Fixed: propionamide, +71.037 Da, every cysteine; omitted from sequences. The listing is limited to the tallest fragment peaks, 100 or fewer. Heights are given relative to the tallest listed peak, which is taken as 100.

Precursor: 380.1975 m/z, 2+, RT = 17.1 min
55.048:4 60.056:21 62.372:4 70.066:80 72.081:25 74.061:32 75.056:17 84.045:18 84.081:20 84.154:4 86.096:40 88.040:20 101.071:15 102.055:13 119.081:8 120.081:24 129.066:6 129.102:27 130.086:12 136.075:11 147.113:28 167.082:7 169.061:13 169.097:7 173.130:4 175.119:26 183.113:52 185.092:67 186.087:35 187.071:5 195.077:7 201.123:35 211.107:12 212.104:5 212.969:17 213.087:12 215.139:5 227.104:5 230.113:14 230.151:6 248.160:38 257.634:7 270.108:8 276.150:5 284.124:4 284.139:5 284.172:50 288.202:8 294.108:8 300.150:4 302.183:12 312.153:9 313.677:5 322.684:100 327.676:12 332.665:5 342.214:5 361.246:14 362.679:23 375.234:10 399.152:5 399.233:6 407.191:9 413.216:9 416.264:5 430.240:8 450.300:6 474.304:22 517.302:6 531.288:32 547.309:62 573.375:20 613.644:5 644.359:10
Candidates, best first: {"DPGELTK": "confident"}
Modifications: none; Elemental formula: C32H54N8O13; Theoretical neutral mass: 758.3810 Da; Precursor error: -0.8 ppm; Cleavages seen: 6 of 6; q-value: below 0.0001; Source protein: Acyl-coenzyme A synthetase ACSM1, mitochondrial (ACSM1, Q9BEA2); Residues: 525-531; Taxon: Bos taurus
What each peak is: 70.066 P immonium; 74.061 T immonium; 84.045 E-18 immonium; 84.081 K-17 immonium; 86.096 L/I immonium; 88.040 a1; 102.055 E immonium; 129.102 y1-18; 130.086 y1-17; 147.113 y1; 185.092 a2; 195.077 b2-18; 213.087 b2; 230.151 y2-18; 248.160 y2; 270.108 b3; 284.124 PGE internal; 313.677 y6-18^2; 322.684 y6^2; 361.246 y3; 399.152 b4; 547.309 y5; 644.359 y6

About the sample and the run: The origin of the sample is Bos taurus. The sample: strain: German Holstein; material: kidney cortex and medulla; medium: total mixed ration, 15% crude protein. Digested with trypsin. These spectra were measured on Q Exactive HF.